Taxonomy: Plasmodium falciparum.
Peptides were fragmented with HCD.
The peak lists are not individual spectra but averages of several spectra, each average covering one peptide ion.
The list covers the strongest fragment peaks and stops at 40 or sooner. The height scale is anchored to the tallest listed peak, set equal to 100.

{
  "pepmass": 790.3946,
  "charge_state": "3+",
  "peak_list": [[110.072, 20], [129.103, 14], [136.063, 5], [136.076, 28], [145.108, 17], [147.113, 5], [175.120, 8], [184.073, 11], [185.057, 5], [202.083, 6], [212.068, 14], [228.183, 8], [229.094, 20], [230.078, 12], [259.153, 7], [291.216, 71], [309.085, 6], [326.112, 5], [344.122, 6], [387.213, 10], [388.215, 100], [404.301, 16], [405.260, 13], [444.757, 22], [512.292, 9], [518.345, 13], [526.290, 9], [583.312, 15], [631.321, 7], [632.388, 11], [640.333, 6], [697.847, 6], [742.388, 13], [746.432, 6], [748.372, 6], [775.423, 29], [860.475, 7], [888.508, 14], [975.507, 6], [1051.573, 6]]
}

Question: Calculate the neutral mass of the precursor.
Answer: From (m/z − 1.00728) × 3 we get 2368.162 Da.

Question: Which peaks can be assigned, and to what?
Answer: imm. Y (136.076); intact tag (145.108); int ND-CO (202.083); int NN (229.094); int ND (230.078); b1 (259.153); y1 (291.216); int NND (344.122); b4++ (388.215); y2 (404.301); b5++ (444.757); y3 (518.345); b6++ (526.290); b7++ (583.312); y4 (632.388); b8++ (640.333); b9++ (697.847); y5 (746.432); b4 (775.423); y6 (860.475); b5 (888.508); y7 (975.507); b6 (1051.573)

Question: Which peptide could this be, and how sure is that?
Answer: [iTRAQ4plex]-NK[iTRAQ4plex]EDIYNNDDNNNNIK[iTRAQ4plex]
Reliability: 99%
Runners-up: none close

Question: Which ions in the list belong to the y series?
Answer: y1, y2, y3, y4, y5, y6 and y7.

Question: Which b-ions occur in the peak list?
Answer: b1, b4, b5, b6, b7, b8 and b9.

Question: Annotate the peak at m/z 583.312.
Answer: Peak at m/z 583.312, assigned b7++: the first 7 residues (NKEDIYN), charge 2+.